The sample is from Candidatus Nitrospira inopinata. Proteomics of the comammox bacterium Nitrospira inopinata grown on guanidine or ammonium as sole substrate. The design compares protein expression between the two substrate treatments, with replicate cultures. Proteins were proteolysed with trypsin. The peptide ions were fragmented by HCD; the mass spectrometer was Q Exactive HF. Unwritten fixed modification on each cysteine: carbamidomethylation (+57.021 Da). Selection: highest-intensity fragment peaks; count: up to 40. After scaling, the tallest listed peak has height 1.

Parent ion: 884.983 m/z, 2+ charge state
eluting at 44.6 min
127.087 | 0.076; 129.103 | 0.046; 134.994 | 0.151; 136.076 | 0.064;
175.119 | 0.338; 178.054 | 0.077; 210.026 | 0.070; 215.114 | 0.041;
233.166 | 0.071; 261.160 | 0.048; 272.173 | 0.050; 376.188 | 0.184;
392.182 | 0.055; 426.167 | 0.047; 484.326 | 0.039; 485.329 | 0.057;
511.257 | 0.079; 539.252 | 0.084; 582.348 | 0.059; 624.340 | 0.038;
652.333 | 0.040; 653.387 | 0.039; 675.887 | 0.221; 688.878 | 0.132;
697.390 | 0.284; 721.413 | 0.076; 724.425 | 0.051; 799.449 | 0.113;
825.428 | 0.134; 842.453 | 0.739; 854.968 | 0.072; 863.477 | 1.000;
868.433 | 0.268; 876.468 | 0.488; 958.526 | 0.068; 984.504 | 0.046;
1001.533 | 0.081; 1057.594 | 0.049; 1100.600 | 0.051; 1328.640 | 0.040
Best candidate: LFDYLVNYAAPK[+43.0058]RR
Conf.: 35%
Other contenders: none
Labelled peaks: 175.119 is y1; 697.390 is y11^2; 261.160 is b2; 376.188 is b3; 539.252 is b4; 652.333 is b5; 582.348 is y4-NH3; 653.387 is y5-NH3; 724.425 is y6-NH3; 1001.533 is y8-NH3; 1100.600 is y9-NH3; 688.878 is y11-NH3^2; 233.166 is a2; 511.257 is a4; 624.340 is a5; 876.468 is parent-NH3^2; 392.182 is internal-DYL; 426.167 is internal-FDY; 136.076 is Y immonium